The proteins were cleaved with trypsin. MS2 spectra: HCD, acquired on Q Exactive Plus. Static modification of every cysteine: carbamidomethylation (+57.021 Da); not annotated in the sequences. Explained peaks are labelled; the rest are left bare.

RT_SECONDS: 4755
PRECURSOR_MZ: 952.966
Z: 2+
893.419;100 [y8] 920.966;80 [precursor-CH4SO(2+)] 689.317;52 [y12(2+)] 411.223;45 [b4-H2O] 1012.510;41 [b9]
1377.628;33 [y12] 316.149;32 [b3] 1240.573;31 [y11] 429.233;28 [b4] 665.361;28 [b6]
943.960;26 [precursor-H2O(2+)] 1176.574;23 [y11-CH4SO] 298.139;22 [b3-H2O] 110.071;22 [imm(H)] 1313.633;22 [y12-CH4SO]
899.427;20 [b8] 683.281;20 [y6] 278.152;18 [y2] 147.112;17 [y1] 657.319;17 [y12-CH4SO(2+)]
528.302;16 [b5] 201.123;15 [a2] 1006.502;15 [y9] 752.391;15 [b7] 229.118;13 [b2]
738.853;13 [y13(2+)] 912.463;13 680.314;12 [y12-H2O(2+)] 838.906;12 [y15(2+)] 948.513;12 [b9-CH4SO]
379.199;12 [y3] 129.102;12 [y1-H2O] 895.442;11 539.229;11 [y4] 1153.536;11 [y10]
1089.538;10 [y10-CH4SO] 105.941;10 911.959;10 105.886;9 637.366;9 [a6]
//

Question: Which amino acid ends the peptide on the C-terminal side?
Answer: Lysine, K.

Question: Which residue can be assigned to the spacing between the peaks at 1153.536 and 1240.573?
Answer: Observed 87.037, residue mass 87.032, matched to serine (S).

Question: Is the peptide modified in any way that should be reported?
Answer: Yes, record oxidation on M8.

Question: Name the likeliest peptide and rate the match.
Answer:
- DLSLVHSM(+15.99)IPLGSCTMK (confidence 99%)

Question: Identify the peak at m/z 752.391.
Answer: The annotation at m/z 752.391 is b7, which stands for the first 7 residues (DLSLVHS), charge 1+.

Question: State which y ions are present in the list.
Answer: y1, y2, y3, y4, y6, y8, y9, y10, y11, y12, y13 and y15.

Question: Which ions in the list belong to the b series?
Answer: b2, b3, b4, b5, b6, b7, b8 and b9.

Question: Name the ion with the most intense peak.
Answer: Peak at m/z 893.419, assigned y8: the last 8 residues (PLGSCTMK), charge 1+.